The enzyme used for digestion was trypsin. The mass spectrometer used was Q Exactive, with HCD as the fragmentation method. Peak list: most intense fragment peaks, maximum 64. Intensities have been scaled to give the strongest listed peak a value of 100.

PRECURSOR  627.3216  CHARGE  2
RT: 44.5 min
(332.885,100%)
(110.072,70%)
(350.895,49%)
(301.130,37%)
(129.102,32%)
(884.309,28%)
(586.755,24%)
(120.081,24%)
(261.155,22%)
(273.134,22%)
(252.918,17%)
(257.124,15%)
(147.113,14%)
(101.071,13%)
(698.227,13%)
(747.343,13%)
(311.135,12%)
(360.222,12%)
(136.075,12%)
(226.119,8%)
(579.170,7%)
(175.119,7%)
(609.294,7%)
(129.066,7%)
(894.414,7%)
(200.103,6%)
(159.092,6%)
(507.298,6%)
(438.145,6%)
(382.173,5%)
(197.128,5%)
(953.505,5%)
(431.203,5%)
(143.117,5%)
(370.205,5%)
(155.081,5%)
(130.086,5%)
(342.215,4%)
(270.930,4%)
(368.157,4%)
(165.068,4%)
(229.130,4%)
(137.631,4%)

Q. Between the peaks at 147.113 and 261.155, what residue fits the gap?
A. The interval measures 114.042 and matches asparagine (N), residue mass 114.043.

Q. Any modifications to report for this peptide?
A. No modifications to list.

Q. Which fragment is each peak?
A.
- 147.113: y1
- 261.155: y2
- 360.222: y3
- 507.298: y4
- 953.505: y8
- 301.130: b2
- 747.343: b6
- 894.414: b7
- 129.102: y1-H2O
- 130.086: y1-NH3
- 342.215: y3-H2O
- 273.134: a2
- 368.157: internal-YGF
- 110.072: imm. H
- 120.081: imm. F
- 136.075: imm. Y

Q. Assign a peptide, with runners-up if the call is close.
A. HYGFLEFVNK (confident, 99%)

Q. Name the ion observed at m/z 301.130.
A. The peak at m/z 301.130 is the ion b2, which here means the first 2 residues (HY), charge 1+.

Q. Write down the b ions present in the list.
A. b2, b6 and b7.

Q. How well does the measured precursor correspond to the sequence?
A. The error is +3.7 ppm, given a calculated m/z of 627.3193.

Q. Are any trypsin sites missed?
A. No site was missed.